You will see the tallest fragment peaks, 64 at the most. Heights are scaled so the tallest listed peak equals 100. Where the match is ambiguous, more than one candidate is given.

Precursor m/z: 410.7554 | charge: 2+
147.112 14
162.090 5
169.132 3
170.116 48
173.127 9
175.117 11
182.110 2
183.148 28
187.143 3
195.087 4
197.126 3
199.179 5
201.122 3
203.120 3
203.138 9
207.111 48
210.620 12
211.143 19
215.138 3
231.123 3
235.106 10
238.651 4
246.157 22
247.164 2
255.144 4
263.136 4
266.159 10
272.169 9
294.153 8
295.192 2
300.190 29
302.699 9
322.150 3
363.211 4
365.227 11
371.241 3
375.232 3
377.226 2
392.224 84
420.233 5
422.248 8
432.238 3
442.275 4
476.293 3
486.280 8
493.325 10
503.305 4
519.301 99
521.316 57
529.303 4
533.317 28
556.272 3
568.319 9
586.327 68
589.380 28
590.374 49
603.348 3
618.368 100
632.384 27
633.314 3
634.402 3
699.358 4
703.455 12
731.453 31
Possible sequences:
* KHGVVPLA	probable
Modified residues: none
Explained intensity: 32%
Protein match: Large ribosomal subunit protein eL21 (RPL21, P46778)
Species: Homo sapiens
Specificity: one end was not made by the enzyme
Order taken from the database: K1-H2, G3-V4
Fragment matches: y2 = 203.138 | y3 = 300.190 | b2 = 266.159 | b4 = 422.248 | b5 = 521.316 | b6 = 618.368 | b7 = 731.453 | b5-H2O = 503.305 | a5 = 493.325 | a6 = 590.374 | a7 = 703.455 | internal HGV = 294.153

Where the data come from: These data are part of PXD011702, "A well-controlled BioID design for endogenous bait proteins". Organism of origin: Homo sapiens. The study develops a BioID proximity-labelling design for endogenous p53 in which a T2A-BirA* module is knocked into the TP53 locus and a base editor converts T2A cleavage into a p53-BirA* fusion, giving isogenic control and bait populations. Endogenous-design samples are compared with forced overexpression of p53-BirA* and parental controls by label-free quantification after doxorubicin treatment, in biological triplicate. Sample conditions: strain: HCT116; material: cells; treatment: doxorubicin and biotin; dose: doxorubicin 1 µM; biotin 50 µM; time: 24 h; medium: McCoy's 5A with dialyzed FBS; extract: streptavidin enrichment of biotinylated proteins. The peptides come from proteins digested with trypsin. MS used: Q Exactive. Fragments with a clear isotope pattern were recalculated as singly charged ions.